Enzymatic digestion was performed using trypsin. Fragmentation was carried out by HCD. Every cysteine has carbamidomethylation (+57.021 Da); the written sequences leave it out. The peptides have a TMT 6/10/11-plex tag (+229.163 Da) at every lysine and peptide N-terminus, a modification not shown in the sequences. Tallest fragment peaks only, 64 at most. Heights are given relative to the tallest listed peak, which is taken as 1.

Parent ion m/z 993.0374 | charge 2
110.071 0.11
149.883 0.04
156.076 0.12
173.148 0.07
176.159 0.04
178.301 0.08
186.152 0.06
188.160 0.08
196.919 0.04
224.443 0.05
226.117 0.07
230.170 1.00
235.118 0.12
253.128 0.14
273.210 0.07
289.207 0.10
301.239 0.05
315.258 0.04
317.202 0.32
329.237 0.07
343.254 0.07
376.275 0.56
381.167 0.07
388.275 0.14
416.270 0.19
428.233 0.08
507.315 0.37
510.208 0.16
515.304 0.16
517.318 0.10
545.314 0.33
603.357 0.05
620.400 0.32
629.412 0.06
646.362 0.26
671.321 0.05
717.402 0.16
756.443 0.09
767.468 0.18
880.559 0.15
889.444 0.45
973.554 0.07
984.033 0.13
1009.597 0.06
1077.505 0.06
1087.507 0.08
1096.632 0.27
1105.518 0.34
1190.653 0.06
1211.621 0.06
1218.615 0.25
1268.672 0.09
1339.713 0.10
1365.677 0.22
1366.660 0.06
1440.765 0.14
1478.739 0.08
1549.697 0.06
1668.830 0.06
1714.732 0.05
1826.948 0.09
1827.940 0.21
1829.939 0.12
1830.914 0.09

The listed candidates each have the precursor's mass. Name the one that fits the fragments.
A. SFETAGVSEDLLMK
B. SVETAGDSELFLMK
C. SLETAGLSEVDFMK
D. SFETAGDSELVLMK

B, which is SVETAGDSELFLMK. b and y ion matches: 7 for A, 20 for B, 4 for C and 7 for D.

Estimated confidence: 99%
Ion assignments:
m/z 376.275: y1
m/z 507.315: y2
m/z 620.400: y3
m/z 767.468: y4
m/z 880.559: y5
m/z 1009.597: y6
m/z 1096.632: y7
m/z 1268.672: y9
m/z 1339.713: y10
m/z 1440.765: y11
m/z 317.202: b1
m/z 416.270: b2
m/z 545.314: b3
m/z 646.362: b4
m/z 717.402: b5
m/z 889.444: b7
m/z 1105.518: b9
m/z 1218.615: b10
m/z 1365.677: b11
m/z 1478.739: b12
m/z 1087.507: b9-H2O
m/z 289.207: a1
m/z 388.275: a2
m/z 517.318: a3
m/z 984.033: precursor-H2O^2
m/z 230.170: cleaved tag